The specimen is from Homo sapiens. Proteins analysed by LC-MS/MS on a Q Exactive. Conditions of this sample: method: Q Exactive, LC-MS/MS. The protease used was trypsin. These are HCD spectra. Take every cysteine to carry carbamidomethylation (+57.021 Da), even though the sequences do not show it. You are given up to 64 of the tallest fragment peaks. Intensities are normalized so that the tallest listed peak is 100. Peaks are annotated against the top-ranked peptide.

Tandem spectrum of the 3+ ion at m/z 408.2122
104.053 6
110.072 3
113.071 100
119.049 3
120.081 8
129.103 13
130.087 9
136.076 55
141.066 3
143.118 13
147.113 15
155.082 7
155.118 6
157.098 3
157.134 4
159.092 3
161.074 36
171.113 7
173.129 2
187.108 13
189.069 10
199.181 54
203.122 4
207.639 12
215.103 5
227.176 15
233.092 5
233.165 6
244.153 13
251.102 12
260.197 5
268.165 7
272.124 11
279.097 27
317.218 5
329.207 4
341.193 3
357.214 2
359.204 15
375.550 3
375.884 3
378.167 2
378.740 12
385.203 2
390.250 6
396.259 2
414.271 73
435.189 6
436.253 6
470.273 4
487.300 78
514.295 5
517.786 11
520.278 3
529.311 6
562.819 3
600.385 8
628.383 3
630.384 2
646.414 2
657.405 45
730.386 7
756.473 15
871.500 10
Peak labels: 104.053 is immonium M, 129.103 is y1-H2O, 130.087 is y1-NH3, 136.076 is immonium Y, 143.118 is int. GL-CO, 147.113 is y1, 157.098 is int. VG, 161.074 is a2, 171.113 is int. GL, 187.108 is int. DV-CO, 189.069 is b2, 215.103 is int. DV, 244.153 is y4(2+), 251.102 is int. YD-CO, 268.165 is int. GLP, 272.124 is int. DVG, 279.097 is int. YD, 329.207 is y6(2+), 341.193 is int. PSR, 378.167 is int. YDV, 378.740 is y7(2+), 390.250 is y3, 435.189 is int. YDVG, 436.253 is y8(2+), 470.273 is y4-NH3, 487.300 is y4, 517.786 is y9(2+), 600.385 is y5, 657.405 is y6, 756.473 is y7, 871.500 is y8
Top candidate: GMYDVGLPSRK [99%]
Mods: none
Elemental formula: C53H87N15O16S
Error: -2.3 ppm
Bonds covered: 8 of 10
Source protein: UDP-N-acetylhexosamine pyrophosphorylase (UAP1, Q16222)
Location: 123-133
Taxon: Homo sapiens